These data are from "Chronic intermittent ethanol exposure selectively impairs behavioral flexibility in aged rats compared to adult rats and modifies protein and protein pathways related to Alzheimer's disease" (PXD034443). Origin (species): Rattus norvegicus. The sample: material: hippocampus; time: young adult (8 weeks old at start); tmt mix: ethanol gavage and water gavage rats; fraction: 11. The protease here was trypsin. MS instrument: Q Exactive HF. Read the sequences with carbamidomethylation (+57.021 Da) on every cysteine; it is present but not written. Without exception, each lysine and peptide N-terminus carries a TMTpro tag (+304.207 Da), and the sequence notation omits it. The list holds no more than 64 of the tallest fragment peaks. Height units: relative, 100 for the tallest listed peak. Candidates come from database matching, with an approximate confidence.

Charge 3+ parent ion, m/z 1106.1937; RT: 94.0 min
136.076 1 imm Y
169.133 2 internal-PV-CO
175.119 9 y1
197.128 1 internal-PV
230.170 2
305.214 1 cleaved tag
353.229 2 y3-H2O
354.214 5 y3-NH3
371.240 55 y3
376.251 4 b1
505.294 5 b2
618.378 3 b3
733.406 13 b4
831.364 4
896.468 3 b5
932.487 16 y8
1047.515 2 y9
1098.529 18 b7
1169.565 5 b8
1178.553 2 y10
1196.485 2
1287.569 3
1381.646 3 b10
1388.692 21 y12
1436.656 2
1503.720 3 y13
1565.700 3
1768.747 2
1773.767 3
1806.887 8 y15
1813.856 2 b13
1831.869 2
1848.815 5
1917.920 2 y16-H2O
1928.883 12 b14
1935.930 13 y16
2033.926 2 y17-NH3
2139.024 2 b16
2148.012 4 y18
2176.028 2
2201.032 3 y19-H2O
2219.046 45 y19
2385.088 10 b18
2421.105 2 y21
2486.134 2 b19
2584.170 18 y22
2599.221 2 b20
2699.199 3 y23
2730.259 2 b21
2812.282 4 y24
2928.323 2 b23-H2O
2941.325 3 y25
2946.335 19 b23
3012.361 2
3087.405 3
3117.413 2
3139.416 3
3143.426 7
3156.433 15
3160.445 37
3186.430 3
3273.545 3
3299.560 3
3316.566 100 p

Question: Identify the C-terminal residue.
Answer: That is arginine (R).

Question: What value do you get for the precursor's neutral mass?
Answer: A neutral mass of 3315.559 Da follows from (m/z − 1.00728) × 3.

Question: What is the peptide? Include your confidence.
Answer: {"AEIDYSDAPDEFRDPLMDTLMTDPVR": "confident"}

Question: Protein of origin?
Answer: Ubiquitin conjugation factor E4 (Ube4b, A0A8I6GAW9), residues 1307 to 1332.

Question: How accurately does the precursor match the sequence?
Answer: The mass error is -0.2 ppm, as the calculated m/z is 1106.1939.